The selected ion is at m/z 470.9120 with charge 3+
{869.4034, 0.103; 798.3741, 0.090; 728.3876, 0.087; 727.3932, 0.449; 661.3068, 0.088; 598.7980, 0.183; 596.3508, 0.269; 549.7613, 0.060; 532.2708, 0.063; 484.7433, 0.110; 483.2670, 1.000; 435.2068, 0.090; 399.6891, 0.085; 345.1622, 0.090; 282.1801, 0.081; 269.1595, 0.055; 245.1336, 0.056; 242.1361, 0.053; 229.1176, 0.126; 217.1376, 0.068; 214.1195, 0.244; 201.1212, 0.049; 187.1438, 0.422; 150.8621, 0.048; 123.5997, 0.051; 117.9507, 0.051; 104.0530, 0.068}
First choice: TIVEVAHEEVER, 99%
Calculated mass: 1409.7151 Da
Precursor error: -0.6 ppm
Matched intensity: 30%
Bonds covered: 6 of 11
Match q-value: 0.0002
Protein match: Trimethylamine methyltransferase (CPZ25_014370, A0A4P9CC87)
Precursor neutral mass: 1409.714 Da
Residues whose order the peaks leave open: T1-I2, V3-E4, E9-R12
Annotated peaks: 187.1438 a2; 399.6891 y6 2+; 435.2068 y7 2+; 484.7433 y8 2+; 532.2708 y4; 598.7980 y10 2+; 661.3068 y5; 798.3741 y6; 869.4034 y7
Probable co-eluting peptide: GGVMLPNPR/2 at m/z 470.75, with 214.1195 b3; 483.2670 y4; 596.3508 y5; 727.3932 y6

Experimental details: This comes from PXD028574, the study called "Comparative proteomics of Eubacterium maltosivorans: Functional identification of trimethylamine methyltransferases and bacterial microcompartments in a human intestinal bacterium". Source species: Eubacterium maltosivorans. Recorded for this sample: material: cells; medium: basal medium with 2.5 g/L peptone and 2.5 g/L yeast extract; time: late exponential phase. Cleaved with trypsin. Which instrument and fragmentation? Orbitrap Exploris 480 and HCD.